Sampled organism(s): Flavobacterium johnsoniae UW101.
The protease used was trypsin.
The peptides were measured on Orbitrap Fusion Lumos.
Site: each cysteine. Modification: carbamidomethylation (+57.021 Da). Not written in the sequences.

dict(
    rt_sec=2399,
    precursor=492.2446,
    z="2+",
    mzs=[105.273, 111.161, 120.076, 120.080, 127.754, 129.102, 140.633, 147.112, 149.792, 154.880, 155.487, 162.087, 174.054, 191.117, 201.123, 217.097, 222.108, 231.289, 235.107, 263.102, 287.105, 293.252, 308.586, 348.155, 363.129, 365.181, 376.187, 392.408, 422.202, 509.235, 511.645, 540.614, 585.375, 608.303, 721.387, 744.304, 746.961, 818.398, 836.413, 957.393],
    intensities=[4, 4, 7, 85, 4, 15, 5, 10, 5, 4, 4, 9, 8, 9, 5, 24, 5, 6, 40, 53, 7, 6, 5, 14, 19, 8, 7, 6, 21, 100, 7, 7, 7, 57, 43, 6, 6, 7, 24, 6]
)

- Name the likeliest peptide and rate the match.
    FDLVSGW(diox)K: 90%

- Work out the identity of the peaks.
  147.112 y1
365.181 y2
422.202 y3
509.235 y4
608.303 y5
721.387 y6
836.413 y7
263.102 b2
376.187 b3
129.102 y1-H2O
348.155 y2-NH3
818.398 y7-H2O
235.107 a2
363.129 SGW(diox) internal
120.080 imm(F)

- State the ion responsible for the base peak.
  The annotation at m/z 509.235 is y4, which stands for the last 4 residues (SGWK), charge 1+.

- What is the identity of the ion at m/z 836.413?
  m/z 836.413, ion y7, the last 7 residues (DLVSGWK), charge 1+.

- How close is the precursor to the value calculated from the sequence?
  Error in ppm: -1.4 (calculated m/z 492.2453).